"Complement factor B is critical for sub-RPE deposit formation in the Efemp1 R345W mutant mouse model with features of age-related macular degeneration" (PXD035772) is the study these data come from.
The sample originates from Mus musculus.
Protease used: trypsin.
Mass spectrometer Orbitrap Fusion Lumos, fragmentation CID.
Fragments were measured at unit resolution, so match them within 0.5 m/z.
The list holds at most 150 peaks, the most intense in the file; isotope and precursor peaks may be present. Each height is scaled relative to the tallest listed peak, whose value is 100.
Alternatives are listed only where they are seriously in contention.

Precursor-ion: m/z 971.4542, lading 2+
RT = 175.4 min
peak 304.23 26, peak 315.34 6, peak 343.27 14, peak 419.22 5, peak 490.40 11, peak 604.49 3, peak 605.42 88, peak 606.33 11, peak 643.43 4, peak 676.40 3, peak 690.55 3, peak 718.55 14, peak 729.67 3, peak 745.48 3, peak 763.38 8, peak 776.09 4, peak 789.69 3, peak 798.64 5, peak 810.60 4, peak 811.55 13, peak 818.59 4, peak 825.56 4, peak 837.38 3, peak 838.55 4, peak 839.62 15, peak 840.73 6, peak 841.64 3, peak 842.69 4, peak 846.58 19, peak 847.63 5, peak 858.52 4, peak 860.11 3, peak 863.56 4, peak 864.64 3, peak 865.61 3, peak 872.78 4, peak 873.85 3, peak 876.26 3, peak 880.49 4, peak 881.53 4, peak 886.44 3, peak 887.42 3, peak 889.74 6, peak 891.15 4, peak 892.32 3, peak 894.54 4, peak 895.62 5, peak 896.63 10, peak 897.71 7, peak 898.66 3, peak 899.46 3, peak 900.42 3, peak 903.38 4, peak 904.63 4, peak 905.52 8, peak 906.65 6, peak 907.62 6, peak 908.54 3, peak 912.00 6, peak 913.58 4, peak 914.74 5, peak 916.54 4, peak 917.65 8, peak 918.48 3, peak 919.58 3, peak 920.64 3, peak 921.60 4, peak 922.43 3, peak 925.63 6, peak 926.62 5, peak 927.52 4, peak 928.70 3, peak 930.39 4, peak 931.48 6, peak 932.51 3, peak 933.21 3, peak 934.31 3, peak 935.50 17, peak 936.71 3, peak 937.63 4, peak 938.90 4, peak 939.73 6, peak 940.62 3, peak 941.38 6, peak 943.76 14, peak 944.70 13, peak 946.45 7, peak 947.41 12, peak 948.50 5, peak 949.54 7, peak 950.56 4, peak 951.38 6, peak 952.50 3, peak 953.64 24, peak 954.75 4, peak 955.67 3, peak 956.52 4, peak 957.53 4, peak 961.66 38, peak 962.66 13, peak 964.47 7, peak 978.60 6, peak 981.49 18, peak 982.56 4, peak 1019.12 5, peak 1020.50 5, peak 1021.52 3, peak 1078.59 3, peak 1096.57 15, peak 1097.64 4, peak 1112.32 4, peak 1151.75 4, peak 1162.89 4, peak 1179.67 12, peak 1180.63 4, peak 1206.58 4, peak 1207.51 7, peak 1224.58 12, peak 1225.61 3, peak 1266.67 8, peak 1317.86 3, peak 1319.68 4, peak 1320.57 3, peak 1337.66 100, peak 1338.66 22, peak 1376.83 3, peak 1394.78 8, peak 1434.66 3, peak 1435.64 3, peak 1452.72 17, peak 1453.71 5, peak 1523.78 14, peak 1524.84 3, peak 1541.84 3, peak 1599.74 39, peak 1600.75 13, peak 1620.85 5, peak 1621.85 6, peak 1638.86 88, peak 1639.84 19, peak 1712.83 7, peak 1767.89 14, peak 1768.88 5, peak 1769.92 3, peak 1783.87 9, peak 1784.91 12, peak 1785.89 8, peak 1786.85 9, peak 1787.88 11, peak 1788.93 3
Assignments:
304.23: y2
315.34: a1
343.27: b1
419.22: y3
490.40: b2
605.42: b3
606.33: b3 M+1
676.40: y5
690.55: a4
718.55: b4
745.48: y6-18
763.38: y6
818.59: a5
846.58: b5
847.63: b5 M+1
961.66: b6
964.47: y7-17
981.49: y7
982.56: y7 M+1
1078.59: y8-18
1096.57: y8
1097.64: y8 M+1
1179.67: b7
1180.63: b7 M+1
1206.58: y9-18
1207.51: y9-17
1224.58: y9
1225.61: y9 M+1
1266.67: b8
1319.68: y10-18
1337.66: y10
1338.66: y10 M+1
1376.83: b9-18
1394.78: b9
1434.66: y11-18
1452.72: y11
1453.71: y11 M+1
1523.78: b10
1524.84: b10 M+1
1599.74: y12
1600.75: y12 M+1
1620.85: b11-18
1638.86: b11
1639.84: b11 M+1
1767.89: b12
1768.88: b12 M+1
Suggested sequence: (+229.16)-IFDLQDW(+31.99)SQEDER, 90%
PTMs: a TMT 6/10/11-plex tag on the N-terminus and dioxidation on W7 | Chemical formula: C81[13C]4H125N20[15N]O31 | Calculated monoisotopic mass: 1940.8955 Da | Bond coverage: 12 of 12 | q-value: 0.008 | Organism: Mus musculus | Residues the ladder does not order: none